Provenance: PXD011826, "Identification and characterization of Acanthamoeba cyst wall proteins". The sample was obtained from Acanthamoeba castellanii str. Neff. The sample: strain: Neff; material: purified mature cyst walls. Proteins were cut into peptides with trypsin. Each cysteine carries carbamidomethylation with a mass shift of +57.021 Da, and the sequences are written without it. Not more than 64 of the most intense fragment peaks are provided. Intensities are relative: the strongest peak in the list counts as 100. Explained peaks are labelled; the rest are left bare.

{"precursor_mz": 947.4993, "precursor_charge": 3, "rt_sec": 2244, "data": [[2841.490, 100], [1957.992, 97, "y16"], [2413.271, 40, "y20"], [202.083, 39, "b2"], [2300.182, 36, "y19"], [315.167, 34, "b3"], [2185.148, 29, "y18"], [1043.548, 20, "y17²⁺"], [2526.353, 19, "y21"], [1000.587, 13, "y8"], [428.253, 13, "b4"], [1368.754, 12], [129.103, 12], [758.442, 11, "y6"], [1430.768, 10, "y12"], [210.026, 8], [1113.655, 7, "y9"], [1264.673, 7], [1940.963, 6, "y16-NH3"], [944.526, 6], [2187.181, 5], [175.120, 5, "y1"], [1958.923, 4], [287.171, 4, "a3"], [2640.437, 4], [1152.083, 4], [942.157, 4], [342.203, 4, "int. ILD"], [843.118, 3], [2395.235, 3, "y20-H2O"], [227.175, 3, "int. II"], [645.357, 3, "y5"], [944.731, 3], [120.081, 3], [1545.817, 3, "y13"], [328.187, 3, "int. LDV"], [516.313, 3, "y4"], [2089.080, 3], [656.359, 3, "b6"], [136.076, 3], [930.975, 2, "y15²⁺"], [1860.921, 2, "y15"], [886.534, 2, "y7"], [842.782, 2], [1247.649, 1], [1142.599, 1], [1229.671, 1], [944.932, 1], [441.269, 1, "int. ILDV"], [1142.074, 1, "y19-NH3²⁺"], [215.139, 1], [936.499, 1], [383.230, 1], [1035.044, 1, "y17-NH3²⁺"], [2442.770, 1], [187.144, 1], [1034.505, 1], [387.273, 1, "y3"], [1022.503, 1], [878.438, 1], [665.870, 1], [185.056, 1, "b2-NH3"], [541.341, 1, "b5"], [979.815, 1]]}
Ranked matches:
- SNIILDVKPWEDTTDLNKLEELVR | 0.90
Modifications: none; Chemical formula: C126H206N32O42; Backbone bonds with an ion: 18 of 23; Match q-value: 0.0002; Protein's organism: Acanthamoeba castellanii; Measured neutral mass: 2839.476 Da; Stretches of unproven order: S1-N2, W10-E11, T13-D15, L22-V23